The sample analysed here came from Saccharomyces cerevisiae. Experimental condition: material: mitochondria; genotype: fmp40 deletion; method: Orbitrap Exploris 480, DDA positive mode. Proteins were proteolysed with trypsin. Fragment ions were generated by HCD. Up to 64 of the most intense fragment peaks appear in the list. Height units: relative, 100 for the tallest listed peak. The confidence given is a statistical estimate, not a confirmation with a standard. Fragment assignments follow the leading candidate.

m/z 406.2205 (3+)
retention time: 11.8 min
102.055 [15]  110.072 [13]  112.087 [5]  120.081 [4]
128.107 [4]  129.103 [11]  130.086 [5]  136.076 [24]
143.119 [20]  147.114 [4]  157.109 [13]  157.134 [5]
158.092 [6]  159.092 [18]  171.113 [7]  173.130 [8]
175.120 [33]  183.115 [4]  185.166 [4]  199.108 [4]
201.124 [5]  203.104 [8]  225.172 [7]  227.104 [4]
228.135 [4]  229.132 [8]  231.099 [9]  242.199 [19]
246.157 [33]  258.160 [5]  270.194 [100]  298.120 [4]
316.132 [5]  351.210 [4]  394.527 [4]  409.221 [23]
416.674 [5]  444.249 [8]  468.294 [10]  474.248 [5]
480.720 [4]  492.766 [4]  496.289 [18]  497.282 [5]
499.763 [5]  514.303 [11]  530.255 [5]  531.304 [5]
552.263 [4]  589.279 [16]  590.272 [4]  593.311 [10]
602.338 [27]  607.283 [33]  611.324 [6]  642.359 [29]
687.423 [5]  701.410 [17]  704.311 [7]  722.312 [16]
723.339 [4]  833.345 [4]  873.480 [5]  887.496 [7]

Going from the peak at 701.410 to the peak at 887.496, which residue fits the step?
The residue mass of tryptophan (W) is 186.079, which matches the gap of 186.086.

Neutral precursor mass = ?
Multiplying (m/z − 1.00728) by 3 gives a neutral mass of 1215.640 Da.

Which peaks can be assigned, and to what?
147.114 y1 +K
531.304 y4 +NNR
602.338 y5 +A
701.410 y6 +V
351.210 y6^2
887.496 y7 +W
444.249 y7^2
201.124 b2 +VT
129.103 y1-H2O
130.086 y1-NH3
499.763 y8-H2O^2
183.115 b2-H2O
173.130 a2
102.055 E immonium
112.087 R-NH3 immonium
159.092 W immonium

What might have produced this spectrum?
VTEWVANNRK
Est. probability: 99%

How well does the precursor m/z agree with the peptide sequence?
A theoretical m/z of 406.2193 puts the error at +3.0 ppm.

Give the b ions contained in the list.
b2.